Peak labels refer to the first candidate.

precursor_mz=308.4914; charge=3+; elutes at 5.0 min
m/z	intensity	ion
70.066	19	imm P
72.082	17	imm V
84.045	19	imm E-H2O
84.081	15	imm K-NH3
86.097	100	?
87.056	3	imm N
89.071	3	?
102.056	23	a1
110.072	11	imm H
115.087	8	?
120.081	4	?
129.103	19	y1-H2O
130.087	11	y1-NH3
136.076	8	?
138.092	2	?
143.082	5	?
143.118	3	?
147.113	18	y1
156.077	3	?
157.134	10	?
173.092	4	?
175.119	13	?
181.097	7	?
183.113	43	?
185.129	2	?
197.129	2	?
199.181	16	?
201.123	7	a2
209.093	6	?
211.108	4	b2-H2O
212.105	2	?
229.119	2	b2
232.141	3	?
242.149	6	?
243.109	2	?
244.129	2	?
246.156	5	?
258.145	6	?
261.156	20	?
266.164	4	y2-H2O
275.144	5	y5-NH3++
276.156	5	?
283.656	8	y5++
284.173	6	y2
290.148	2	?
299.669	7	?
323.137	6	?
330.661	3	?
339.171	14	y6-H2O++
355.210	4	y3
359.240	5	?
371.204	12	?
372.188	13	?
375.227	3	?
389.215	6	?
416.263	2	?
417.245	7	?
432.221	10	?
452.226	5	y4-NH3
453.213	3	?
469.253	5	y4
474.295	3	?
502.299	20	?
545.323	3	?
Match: EVEPNAHK
Confidence: very strong
Modifications: none
Error: +1.6 ppm
Backbone bonds with an ion: 6 of 7
From protein: STI1 domain-containing protein (hip-1, G5EE04)
Residues: 224-231
Stretches of unproven order: E1-V2

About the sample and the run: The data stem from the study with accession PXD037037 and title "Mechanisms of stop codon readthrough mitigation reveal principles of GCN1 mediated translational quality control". Organisms in this study: Caenorhabditis elegans and Homo sapiens. The digesting enzyme was trypsin. Acquired on Q Exactive HF with HCD.